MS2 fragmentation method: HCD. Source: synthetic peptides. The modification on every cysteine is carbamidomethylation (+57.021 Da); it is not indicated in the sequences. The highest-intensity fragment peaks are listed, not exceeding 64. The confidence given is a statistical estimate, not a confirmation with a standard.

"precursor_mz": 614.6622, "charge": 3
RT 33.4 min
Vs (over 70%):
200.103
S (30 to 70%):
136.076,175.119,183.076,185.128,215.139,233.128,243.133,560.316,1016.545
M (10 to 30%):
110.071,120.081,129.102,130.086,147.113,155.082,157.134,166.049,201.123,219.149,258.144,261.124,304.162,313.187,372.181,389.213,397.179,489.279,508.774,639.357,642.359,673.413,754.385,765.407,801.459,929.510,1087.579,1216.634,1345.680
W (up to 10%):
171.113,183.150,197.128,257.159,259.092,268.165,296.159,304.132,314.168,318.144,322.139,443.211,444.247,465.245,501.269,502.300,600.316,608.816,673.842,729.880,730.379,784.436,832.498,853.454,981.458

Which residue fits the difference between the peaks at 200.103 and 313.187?
They sit 113.084 apart, and that matches leucine or isoleucine (L/I) (residue mass 113.084).

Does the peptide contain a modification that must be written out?
Nope.

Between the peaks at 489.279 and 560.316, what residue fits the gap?
Gap: 71.037 | Match: alanine (A) | Residue mass: 71.037

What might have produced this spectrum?
AQIALEEASQQLAGKER
Match probability: 99%

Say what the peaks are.
175.119 y1
304.162 y2
489.279 y4
560.316 y5
801.459 y7
929.510 y8
1016.545 y9
508.774 y9++
1087.579 y10
1216.634 y11
608.816 y11++
1345.680 y12
729.880 y13++
765.407 y14++
200.103 b2
313.187 b3
784.436 y7-NH3
183.076 b2-NH3
296.159 b3-NH3
157.134 internal IA-CO
185.128 internal IA
215.139 internal LE-CO
243.133 internal LE
257.159 internal AGK
258.144 internal KE
259.092 internal EE
314.168 internal ALE
443.211 internal ALEE
730.379 y13++ isotope

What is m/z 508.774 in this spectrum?
The m/z 508.774 peak is y9++, meaning the last 9 residues (SQQLAGKER), charge 2+.

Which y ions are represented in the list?
y1, y2, y4, y5, y7, y8, y9, y10, y11, y12, y13 and y14.

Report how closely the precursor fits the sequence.
Theory gives m/z 614.6620; the error is then +0.3 ppm.